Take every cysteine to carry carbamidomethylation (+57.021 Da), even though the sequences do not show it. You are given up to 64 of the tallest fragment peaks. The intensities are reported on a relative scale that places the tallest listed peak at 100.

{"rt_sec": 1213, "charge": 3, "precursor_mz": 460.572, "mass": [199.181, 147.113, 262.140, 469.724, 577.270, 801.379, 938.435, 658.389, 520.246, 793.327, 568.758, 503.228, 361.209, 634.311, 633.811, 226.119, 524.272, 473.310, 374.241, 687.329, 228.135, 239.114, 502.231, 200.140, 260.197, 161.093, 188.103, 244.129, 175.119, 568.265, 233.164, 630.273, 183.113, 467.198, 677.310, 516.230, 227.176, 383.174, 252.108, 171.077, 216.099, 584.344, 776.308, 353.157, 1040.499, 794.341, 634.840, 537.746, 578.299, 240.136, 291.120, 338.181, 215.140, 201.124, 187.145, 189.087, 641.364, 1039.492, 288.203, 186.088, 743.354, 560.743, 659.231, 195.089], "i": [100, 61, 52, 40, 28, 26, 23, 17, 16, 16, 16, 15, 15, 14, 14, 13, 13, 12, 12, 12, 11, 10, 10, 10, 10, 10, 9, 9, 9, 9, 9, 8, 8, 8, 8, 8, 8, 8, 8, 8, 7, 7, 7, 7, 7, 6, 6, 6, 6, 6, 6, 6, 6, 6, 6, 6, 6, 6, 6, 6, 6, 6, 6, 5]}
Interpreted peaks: 147.113 -> y1 +K, 262.140 -> y2 +D, 361.209 -> y3 +V, 524.272 -> y4 +Y, 801.379 -> y6 +NY, 938.435 -> y7 +H, 469.724 -> y7++, 1039.492 -> y8 +T, 520.246 -> y8++, 577.270 -> y9++ +N, 633.811 -> y10++ +I, 227.176 -> b2 +LI, 244.129 -> y2-H2O, 568.265 -> y9-H2O++, 568.758 -> y9-NH3++, 338.181 -> b6-H2O++, 199.181 -> a2, 188.103 -> internal NT-CO, 200.140 -> internal IN-CO, 216.099 -> internal NT, 228.135 -> internal IN, 239.114 -> internal TH, 252.108 -> internal HN, 353.157 -> internal NTH, 467.198 -> internal NTHN, 634.311 -> y10++ iso1, 1040.499 -> y8 iso1
Putative IDs: {"LINTHNYYVDK": "near certain"}
PTMs: none
Molecular formula: C63H94N16O19
Calculated mass: 1378.6881 Da
Share of listed intensity explained: 64%
Bonds covered: 9 of 10
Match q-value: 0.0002
Neutral mass: 1378.694 Da

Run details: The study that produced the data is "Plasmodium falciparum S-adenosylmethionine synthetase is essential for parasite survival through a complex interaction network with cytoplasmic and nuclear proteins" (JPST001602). Recorded for this sample: organism: Plasmodium falciparum; strain: NF54; extract: streptavidin pull-down of biotinylated proteins; method: nanoLC-MS/MS Orbitrap Exploris 480 DDA positive mode. Proteolysis was carried out with trypsin. Fragmentation by HCD.